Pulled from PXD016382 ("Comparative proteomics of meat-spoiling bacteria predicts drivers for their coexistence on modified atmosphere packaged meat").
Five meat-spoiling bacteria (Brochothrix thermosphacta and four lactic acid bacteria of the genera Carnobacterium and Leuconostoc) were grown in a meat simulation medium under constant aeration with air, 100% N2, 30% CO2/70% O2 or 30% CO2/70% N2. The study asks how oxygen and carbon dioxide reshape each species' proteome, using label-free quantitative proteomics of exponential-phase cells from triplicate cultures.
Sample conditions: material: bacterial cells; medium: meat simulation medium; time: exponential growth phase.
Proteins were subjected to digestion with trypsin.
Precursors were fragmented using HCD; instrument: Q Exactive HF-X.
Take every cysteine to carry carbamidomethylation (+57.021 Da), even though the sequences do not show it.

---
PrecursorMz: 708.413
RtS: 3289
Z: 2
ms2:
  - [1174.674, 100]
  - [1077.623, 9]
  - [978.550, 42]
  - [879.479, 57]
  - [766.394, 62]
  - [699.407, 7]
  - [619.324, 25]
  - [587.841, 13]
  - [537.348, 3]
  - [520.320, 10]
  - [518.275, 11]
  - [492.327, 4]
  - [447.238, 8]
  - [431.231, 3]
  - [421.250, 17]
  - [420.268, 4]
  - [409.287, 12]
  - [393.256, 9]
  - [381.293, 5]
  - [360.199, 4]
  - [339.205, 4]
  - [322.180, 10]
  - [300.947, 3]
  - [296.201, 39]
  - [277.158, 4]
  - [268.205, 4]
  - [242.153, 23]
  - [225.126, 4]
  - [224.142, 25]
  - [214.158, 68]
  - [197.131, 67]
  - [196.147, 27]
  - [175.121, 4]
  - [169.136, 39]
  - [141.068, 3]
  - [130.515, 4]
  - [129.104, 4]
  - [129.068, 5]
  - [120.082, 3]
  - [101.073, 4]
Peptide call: QLPVVIFTASGGAR
Estimated confidence: 99%
Also possible: -
Modifications: none
Chemical formula: C64H106N18O18
Theoretical neutral mass: 1414.7932 Da
Explained intensity: 90%
Cleavages seen: 9 of 13
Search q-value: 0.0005
Species: Carnobacterium divergens
Neutral mass: 1414.811 Da
Residues the ladder does not order: Q1-L2, S10-A13
Assignments:
175.121 y1
447.238 y5
518.275 y6
619.324 y7
766.394 y8
879.479 y9
978.550 y10
1077.623 y11
1174.674 y12
587.841 y12^2
242.153 b2
339.205 b3
537.348 b5
224.142 b2-H2O
225.126 b2-NH3
322.180 b3-NH3
420.268 b4-H2O
421.250 b4-NH3
520.320 b5-NH3
101.073 a1
214.158 a2
699.407 parent-H2O^2
129.068 GA internal
169.136 PV-CO internal
197.131 PV internal
296.201 PVV internal
409.287 LPVV internal
120.082 immonium F